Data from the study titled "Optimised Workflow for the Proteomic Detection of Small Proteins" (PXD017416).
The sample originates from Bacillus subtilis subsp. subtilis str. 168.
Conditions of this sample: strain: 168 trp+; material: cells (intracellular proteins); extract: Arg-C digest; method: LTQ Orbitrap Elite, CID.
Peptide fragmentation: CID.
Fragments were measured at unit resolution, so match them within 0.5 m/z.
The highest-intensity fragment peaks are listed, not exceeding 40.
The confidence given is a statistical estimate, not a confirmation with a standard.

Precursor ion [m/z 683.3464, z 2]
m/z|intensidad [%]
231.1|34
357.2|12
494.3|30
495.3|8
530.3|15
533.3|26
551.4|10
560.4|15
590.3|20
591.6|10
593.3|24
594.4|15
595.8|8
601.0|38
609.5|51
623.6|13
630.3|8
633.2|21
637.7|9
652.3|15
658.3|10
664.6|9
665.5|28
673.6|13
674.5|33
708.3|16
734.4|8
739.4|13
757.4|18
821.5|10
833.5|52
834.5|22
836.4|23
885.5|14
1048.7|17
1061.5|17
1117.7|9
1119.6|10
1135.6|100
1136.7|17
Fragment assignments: 231.1 y2, 590.3 y10²⁺, 609.5 y5, 630.3 a6, 658.3 b6, 674.5 prec-H2O²⁺, 708.3 y6, 739.4 b7-H2O, 757.4 b7, 821.5 y7, 885.5 b8, 1048.7 b9, 1061.5 y9-NH3, 1117.7 b10-H2O, 1135.6 b10, 1136.7 b10 13C
Interpretation: SVTQEIVKYSPD (99%)
Mods: none
Elemental formula: C60H96N14O22
Intensity explained: 47%
Bond coverage: 7 of 11
Taxon: Bacillus subtilis
Order not fixed by the main ion series: S1-V2, T3-E5, P11-D12